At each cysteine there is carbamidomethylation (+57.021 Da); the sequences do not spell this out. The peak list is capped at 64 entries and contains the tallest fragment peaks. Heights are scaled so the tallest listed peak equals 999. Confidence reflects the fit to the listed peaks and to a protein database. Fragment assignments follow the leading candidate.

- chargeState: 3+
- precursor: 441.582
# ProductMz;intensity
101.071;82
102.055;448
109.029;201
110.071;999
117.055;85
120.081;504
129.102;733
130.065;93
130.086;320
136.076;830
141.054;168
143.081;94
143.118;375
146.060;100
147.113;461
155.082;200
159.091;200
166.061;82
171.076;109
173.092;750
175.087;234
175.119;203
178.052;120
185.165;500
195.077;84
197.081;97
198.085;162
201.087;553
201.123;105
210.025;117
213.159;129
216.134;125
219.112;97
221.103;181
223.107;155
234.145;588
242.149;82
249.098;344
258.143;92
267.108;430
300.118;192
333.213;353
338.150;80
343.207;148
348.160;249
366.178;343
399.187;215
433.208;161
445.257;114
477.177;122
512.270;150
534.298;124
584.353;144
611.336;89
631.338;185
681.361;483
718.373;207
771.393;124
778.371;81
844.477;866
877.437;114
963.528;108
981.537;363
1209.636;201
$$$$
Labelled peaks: 147.113 y1 +K, 234.145 y2 +S, 333.213 y3 +V, 844.477 y8, 981.537 y9 +H, 1209.636 y11 +VE, 213.159 b2 +IV, 778.371 b7, 877.437 b8 +V, 129.102 y1-H2O, 130.086 y1-NH3, 216.134 y2-H2O, 963.528 y9-H2O, 185.165 a2, 300.118 PSD internal, 366.178 VEH internal, 399.187 PSDV internal, 512.270 PSDVI internal, 611.336 PSDVIV internal, 102.055 imm. E, 110.071 imm. H
Possible peptides:
  IVEHPSDVIVSK (99%)
Elemental formula: C59H99N15O19 | Calculated mass: 1321.7242 Da | Backbone bonds with an ion: 9 of 11 | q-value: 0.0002 | Protein match: Roundabout homolog 2 (ROBO2, Q9HCK4) | Protein positions: 33-44 | Taxon: Homo sapiens | Observed mass: 1321.724 Da

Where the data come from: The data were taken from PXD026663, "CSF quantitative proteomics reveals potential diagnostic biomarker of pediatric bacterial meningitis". Organism: Homo sapiens. Sample conditions: material: cerebrospinal fluid. The peptides result from digestion with trypsin. Data were collected on Q Exactive. Note that fragments of known charge are reported as if singly charged.